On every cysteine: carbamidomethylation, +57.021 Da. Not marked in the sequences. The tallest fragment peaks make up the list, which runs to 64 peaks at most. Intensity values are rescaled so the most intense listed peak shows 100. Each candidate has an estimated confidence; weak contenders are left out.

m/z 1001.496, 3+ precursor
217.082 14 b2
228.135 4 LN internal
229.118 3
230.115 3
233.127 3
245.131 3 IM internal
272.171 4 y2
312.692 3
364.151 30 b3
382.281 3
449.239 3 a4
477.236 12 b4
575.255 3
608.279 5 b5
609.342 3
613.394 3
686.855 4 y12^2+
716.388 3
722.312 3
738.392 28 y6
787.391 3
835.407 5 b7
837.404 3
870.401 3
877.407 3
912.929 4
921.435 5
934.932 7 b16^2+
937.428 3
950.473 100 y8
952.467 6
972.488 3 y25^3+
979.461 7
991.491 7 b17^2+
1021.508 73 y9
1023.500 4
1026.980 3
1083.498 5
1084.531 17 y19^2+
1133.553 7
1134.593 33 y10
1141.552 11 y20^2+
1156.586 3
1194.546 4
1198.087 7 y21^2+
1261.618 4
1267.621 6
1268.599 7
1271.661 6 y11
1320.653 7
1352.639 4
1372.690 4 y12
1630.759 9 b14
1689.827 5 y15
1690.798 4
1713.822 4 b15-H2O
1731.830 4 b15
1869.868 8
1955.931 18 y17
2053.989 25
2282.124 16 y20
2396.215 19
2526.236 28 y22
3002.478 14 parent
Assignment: SEFIMLNLVHETTDTHLAPDGFYVPR
Estimated confidence: 99%
Modified residues: none
Calculated mass: 3001.4644 Da
From protein: Ag1 (agr1, F1Q8B0)
Measured neutral mass: 3001.466 Da

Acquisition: The sample under study is from Danio rerio. Experimental condition: material: regenerating mandible tissue. Protease used: trypsin. Mass spectrometer used: Q Exactive HF. The peak lists were processed by MaxQuant, which moves fragments of known charge to their 1+ m/z.